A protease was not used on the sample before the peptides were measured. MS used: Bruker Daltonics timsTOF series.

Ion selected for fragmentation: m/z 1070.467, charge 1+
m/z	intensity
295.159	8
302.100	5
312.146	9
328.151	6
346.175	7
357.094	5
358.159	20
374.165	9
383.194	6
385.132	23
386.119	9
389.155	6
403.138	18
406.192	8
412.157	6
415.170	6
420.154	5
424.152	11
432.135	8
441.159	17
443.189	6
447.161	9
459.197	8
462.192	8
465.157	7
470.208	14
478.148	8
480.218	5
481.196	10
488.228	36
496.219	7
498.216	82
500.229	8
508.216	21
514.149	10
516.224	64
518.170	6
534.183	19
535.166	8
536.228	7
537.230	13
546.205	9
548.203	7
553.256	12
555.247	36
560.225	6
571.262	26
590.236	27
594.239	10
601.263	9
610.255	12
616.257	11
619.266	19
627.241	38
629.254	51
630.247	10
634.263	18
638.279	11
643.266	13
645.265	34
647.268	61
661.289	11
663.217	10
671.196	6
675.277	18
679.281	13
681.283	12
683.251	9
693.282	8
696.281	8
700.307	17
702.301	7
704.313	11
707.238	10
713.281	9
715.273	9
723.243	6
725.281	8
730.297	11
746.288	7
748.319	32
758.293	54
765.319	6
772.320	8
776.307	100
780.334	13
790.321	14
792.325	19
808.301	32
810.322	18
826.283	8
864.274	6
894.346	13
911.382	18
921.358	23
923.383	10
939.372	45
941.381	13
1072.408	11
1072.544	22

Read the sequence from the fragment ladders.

The neutral mass of the precursor (m/z 1070.467, 1+) is 1069.460 Da.

Starting from a proton (1.007), the b series reads from the N-terminus:
b 302.100: +301.093 = a gap consistent with D + W
b 403.138: +101.038 = T
b 516.224: +113.086 = L/I
b 647.268: +131.044 = M
b 776.307: +129.039 = E
b 939.372: +163.065 = Y
Interval from the last b ion to the full peptide (MH+ less H2O): 113.08 = L/I

These singly charged ions give only part of the sequence: (301.093 Da)TLMEYL. I and L are not distinguished.

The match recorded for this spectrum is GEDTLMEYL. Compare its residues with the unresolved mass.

301.093 = GED (calculated 301.091)
The whole peptide comes to 1069.464 Da, against 1069.460 measured.

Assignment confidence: firm
Assignments: 295.159 y2 | 555.247 y4 | 302.100 b3 | 403.138 b4 | 516.224 b5 | 647.268 b6 | 776.307 b7 | 939.372 b8 | 406.192 y3-H2O | 537.230 y4-H2O | 385.132 b4-H2O | 498.216 b5-H2O | 629.254 b6-H2O | 758.293 b7-H2O | 921.358 b8-H2O | 488.228 a5 | 619.266 a6 | 748.319 a7 | 911.382 a8 | 346.175 int. TLM | 424.152 int. MEY | 630.247 b6-H2O iso1